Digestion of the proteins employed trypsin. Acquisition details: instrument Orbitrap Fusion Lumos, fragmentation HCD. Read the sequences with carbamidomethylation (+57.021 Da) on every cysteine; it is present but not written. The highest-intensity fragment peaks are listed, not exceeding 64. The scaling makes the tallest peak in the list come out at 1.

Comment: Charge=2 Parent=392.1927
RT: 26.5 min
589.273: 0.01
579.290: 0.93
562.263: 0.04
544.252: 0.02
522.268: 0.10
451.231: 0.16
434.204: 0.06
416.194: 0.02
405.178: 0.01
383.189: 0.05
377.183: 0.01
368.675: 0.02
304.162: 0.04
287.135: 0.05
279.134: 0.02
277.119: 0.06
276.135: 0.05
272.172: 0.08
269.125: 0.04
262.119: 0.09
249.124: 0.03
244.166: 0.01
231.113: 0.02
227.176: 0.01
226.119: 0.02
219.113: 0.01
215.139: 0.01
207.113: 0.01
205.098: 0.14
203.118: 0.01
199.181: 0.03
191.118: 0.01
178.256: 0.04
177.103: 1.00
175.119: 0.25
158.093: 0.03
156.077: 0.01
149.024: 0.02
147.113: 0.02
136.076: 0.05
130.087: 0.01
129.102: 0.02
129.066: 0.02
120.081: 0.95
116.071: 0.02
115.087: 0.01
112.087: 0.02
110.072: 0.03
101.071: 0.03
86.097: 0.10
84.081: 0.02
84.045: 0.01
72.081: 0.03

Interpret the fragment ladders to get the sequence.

Precursor (2+) at m/z 392.1927: neutral mass 782.371 Da.

Reading the y ions from the C-terminus, with water plus a proton (19.018) as the start:
y1 175.119: +156.101 = R
y2 304.162: +129.043 = E
y3 451.231: +147.069 = F
y4 522.268: +71.037 = A
y5 579.290: +57.022 = G
Taking the last y ion from MH+ leaves 204.09 = a gap that could be F + G

b ladder from the N-terminus, baseline proton = 1.007:
b2 205.098: +204.091 = a gap that could be F + G
b3 262.119: +57.021 = G

Putting the steps together: <204.091>GAFER. This is not a full sequence.

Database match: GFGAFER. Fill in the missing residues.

204.091 Da is GF, whose residues add up to 204.090.
Total: 782.371 Da calculated, 782.371 Da from the precursor.

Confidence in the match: near certain, 99%
Interpreted peaks: 177.10 a2, 120.08 imm F, 579.29 y5, 175.12 y1, 451.23 y3, 205.10 b2, 522.27 y4, 262.12 b3, 277.12 FE internal, 434.20 y3-NH3, 287.14 y2-NH3, 383.19 precursor-H2O++, 276.14 FGA internal, 304.16 y2, 562.26 y5-NH3, 158.09 y1-NH3, 249.12 FE-CO internal, 101.07 GA-CO internal, 112.09 imm R-NH3, 129.07 GA internal, 84.05 imm E-H2O, 191.12 AF-CO internal, 405.18 GAFE internal, 219.11 AF internal